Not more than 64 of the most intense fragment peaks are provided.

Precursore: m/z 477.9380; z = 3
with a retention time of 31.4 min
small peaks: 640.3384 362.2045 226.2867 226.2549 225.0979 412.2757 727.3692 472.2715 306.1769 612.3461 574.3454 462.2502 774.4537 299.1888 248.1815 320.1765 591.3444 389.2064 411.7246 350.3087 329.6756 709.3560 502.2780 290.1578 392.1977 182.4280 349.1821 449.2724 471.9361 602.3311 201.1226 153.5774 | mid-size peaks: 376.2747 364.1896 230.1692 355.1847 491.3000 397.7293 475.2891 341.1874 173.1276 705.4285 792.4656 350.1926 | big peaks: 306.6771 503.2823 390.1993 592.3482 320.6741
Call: [+229.1629]-C[+57.0215]LHSLTDK[+229.1629]
Estimated confidence: firm
Chemical formula: C56[13C]8H108N14[15N]2O18S | Monoisotopic mass: 1430.7957 Da | Error: -2.5 ppm | Intensity explained: 68% | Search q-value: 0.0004 | Protein: Symplekin (SYMPK, Q92797) | Protein positions: 859-866 | Observed mass: 1430.792 Da | Order not fixed by the main ion series: none
Identified fragments: int. SL-CO = 173.1276, int. SL = 201.1226, int. HS = 225.0979, cleaved tag = 230.1692, b3 2+ = 320.6741, b4-H2O 2+ = 355.1847, a1 = 362.2045, b4 2+ = 364.1896, y1 = 376.2747, b1 = 390.1993, b5-H2O 2+ = 411.7246, b6-H2O 2+ = 462.2502, precursor-H2O 3+ = 471.9361, a2 = 475.2891, y2 = 491.3000, b2 = 503.2823, y3 = 592.3482, a3 = 612.3461, b3 = 640.3384, y4 = 705.4285, b4-H2O = 709.3560, b4 = 727.3692, y5-H2O = 774.4537, y5 = 792.4656

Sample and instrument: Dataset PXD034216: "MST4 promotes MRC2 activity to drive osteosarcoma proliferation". The sample is from Homo sapiens. Experimental condition: strain: SaOS-2; material: osteosarcoma cells; tmt mix: MST4 overexpression and empty vector control, three replicates each. The digest was prepared with trypsin. Note that the data were acquired on Orbitrap Fusion with HCD fragmentation.